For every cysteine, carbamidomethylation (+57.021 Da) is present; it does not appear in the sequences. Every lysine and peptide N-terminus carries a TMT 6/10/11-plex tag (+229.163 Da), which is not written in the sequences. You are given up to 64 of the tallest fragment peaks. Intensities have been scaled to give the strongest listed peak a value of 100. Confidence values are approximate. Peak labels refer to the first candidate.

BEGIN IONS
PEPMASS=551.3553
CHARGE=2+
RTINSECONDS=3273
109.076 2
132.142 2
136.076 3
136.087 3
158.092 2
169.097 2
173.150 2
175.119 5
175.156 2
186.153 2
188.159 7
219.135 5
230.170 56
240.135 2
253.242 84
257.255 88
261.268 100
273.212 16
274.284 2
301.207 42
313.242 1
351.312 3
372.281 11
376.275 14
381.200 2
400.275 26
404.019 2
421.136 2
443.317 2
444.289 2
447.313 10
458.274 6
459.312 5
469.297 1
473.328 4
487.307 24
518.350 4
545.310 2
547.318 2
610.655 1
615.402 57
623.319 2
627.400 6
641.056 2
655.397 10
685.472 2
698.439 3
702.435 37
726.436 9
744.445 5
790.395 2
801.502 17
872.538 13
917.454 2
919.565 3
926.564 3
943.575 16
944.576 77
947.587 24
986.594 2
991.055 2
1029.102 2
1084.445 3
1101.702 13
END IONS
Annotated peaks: 376.28 y1 +K, 447.31 y2 +A, 518.35 y3 +A, 615.40 y4 +P, 702.44 y5 +S, 801.50 y6 +V, 301.21 b1 +A, 400.28 b2 +V, 487.31 b3 +S, 655.40 b5 +PA, 726.44 b6 +A, 469.30 b3-H2O, 273.21 a1, 372.28 a2, 459.31 a3, 627.40 a5, 698.44 a6, 1101.70 precursor, 240.14 PAA internal, 230.17 intact tag
Suggested sequence: AVSPAAK, probability 99%
Modified residues: only the fixed ones
Matched intensity: 42%
Bond coverage: 6 of 6
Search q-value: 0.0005
Neutral mass: 1100.696 Da

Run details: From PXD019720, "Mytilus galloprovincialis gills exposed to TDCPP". Organism(s): Mytilus galloprovincialis. Protein cleavage by trypsin. For these measurements the instrument was LTQ Orbitrap Elite.